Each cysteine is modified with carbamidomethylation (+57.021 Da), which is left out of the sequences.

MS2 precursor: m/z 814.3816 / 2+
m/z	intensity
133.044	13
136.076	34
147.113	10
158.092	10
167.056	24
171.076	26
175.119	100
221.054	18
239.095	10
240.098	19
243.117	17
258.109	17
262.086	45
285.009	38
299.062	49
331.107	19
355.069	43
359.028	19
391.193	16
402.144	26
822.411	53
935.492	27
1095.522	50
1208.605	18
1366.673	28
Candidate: TCSALCLGQVFTDR 0.99
Mods: only the fixed ones | Chemical formula: C67H110N20O23S2 | Intensity explained: 55% | Taxon: Equus caballus | Neutral mass: 1626.749 Da | Order taken from the database: T1-C2, S3-A4, G8-F11, T12-D13
Assignments: Imm-C(cam) (133.044), y_1-NH3 (158.092), y_1 (175.119), b_2 (262.086), b_3-H2O (331.107), y_3 (391.193), b_4-H2O (402.144), y_7 (822.411), y_8 (935.492), y_9 (1095.522), y_10 (1208.605), y_12 (1366.673)

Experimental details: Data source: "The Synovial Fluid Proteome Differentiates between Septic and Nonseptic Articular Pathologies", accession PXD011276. Origin (species): Equus caballus. Sample conditions: material: synovial fluid; health: osteochondrosis; extract: ProteoMiner low-abundance protein enrichment, on-bead tryptic digest. Digestion was done with trypsin. MS/MS acquired on Q Exactive.